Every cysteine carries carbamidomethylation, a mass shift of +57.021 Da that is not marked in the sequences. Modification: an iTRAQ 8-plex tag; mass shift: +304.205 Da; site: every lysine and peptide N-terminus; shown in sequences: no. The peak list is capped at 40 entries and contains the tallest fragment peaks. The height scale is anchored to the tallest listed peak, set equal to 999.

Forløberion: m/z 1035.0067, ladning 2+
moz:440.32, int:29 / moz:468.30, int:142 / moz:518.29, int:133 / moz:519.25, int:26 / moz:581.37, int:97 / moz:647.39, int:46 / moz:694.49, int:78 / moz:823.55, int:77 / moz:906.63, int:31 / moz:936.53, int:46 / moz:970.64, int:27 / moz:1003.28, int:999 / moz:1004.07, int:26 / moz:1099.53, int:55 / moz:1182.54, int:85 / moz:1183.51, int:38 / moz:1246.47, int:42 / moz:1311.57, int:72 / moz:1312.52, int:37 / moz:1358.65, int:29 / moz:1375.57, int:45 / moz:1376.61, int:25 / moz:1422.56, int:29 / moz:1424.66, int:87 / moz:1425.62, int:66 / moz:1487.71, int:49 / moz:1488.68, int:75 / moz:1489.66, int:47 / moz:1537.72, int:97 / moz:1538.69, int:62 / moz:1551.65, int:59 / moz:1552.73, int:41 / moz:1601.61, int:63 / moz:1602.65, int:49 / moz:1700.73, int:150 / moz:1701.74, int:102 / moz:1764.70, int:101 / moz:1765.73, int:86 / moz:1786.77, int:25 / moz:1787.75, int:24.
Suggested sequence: YILEM(ox)YCEEPFVR
ID confidence: confident
Alternatives: -
Mods: oxidation on M5 | Molecular formula: C87[13C]7H141N20[15N]O27S2 | Calculated monoisotopic mass: 2067.9952 Da | Error: +1.7 ppm | Cleavages seen: 8 of 12 | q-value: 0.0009 | Protein match: Pseudouridylate synthase 1 homolog (Pus1, Q4KM92) | Position in protein: 258-270 | Precursor neutral mass: 2067.999 Da | Order not shown by the fragments: C7-E8, P10-R13
Fragment ions: 518.29 -> y4 | 647.39 -> y5 | 936.53 -> y7 | 1099.53 -> y8 | 1246.47 -> y9 | 1375.57 -> y10 | 1488.68 -> y11 | 1601.61 -> y12 | 468.30 -> b1 | 581.37 -> b2 | 694.49 -> b3 | 823.55 -> b4 | 970.64 -> b5 | 1422.56 -> b8 | 1551.65 -> b9 | 1358.65 -> y10-17 | 440.32 -> a1 | 519.25 -> y4 isotope | 1376.61 -> y10 isotope | 1489.66 -> y11 isotope | 1552.73 -> b9 isotope | 1602.65 -> y12 isotope

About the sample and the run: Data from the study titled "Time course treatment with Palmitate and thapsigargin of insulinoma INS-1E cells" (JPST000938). The sample material stems from Rattus rattus. Recorded for this sample: material: INS-1E insulinoma cells; strain: INS-1E. The sample was digested using trypsin. Spectra were acquired by CID fragmentation; the instrument was LTQ Orbitrap Velos. Fragment tolerance: 0.5 m/z.